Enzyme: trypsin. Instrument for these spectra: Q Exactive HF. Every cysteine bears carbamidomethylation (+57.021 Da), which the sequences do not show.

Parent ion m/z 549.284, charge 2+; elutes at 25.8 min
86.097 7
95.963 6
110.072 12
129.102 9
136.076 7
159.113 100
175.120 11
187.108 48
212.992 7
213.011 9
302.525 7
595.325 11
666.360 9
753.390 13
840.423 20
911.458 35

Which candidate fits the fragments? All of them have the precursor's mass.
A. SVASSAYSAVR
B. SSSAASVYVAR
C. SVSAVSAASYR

Best fit: A
Matched fragment ions of the b and y series: 7 for A, 1 for B and 4 for C.

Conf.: 0.99
Ion assignments: 136.076 -> immonium Y, 159.113 -> a2, 175.120 -> y1, 187.108 -> b2, 595.325 -> y5, 666.360 -> y6, 753.390 -> y7, 840.423 -> y8, 911.458 -> y9